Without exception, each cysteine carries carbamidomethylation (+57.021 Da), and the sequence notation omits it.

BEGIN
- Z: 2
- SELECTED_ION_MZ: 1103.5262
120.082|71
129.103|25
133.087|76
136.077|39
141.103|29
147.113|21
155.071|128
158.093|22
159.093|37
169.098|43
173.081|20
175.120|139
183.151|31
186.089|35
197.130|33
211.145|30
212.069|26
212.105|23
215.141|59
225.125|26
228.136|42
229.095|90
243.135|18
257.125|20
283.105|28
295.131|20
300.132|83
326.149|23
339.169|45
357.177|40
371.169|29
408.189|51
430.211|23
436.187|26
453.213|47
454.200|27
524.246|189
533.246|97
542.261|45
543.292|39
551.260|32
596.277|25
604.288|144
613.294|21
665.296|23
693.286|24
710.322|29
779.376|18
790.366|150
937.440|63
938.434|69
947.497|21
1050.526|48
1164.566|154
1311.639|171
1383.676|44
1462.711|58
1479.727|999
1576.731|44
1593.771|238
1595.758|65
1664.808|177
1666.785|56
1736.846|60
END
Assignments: y1 at 175.120 | y4 at 533.246 | y5 at 604.288 | y6 at 790.366 | y7 at 937.440 | y8 at 1050.526 | y9 at 1164.566 | y10 at 1311.639 | y12 at 1479.727 | y13 at 1593.771 | y14 at 1664.808 | b2 at 243.135 | b3 at 357.177 | b5 at 542.261 | b6 at 613.294 | y1-NH3 at 158.093 | y12-NH3 at 1462.711 | y13-NH3 at 1576.731 | b2-H2O at 225.125 | b3-H2O at 339.169 | b4-H2O at 453.213 | b4-NH3 at 454.200 | b5-H2O at 524.246 | b6-NH3 at 596.277 | a2 at 215.141 | PA-CO internal at 141.103 | PA internal at 169.098 | NA internal at 186.089 | NP internal at 212.105 | LN internal at 228.136 | NN internal at 229.095 | NAA internal at 257.125 | NNA internal at 300.132 | NNAA internal at 371.169 | NPAF internal at 430.211 | F immonium at 120.082 | W immonium at 159.093
Proposed peptide: ELNNAANPAFNLFWAGWDR - confident
Mods: none; Formula: C102H140N28O28; Monoisotopic mass: 2205.0392 Da; Intensity explained: 77%; Bonds covered: 13 of 18; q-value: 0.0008; Cleavage: one end was not made by the enzyme; Order taken from the database: E1-L2, N4-A5, P8-A9, G16-D18

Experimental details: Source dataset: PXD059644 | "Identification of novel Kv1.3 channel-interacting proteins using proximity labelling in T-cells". Source species: Homo sapiens. Digestion was done with trypsin. The data come from Q Exactive. The software merged each recognised isotope cluster into one peak at charge 1.